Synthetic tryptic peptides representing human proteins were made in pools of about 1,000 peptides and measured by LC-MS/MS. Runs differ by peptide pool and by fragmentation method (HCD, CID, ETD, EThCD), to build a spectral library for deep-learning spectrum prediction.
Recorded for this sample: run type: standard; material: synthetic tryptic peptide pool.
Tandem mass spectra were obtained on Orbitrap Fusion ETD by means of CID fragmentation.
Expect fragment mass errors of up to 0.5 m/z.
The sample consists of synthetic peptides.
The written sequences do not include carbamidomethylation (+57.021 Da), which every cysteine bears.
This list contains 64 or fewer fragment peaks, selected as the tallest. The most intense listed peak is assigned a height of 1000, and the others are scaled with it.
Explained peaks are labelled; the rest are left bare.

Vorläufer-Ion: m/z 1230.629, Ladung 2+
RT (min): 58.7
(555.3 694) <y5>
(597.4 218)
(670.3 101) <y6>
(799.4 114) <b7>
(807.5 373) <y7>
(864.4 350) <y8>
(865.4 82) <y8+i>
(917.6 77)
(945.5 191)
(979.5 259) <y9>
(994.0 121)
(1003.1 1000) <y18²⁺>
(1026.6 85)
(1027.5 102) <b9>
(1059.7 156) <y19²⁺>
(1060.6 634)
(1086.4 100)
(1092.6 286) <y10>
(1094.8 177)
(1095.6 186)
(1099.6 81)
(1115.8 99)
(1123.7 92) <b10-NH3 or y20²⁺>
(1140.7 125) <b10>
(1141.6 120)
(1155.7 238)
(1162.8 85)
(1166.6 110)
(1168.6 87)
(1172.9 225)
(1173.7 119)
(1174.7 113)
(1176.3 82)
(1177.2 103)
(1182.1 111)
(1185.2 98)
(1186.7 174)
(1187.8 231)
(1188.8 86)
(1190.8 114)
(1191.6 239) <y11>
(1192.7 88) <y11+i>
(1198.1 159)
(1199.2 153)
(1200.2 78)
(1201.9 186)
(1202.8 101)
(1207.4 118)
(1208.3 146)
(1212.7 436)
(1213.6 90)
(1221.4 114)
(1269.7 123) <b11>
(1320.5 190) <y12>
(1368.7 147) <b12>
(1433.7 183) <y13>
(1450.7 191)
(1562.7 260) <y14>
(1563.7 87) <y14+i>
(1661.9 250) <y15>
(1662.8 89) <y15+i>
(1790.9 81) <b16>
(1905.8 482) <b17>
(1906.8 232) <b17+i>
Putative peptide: DVQIPFVVELEVLDGHDPEPGR
Match confidence: 0.99
Chemical formula: C110H170N28O36 | Intensity explained: 51% | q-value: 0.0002 | Measured neutral mass: 2459.243 Da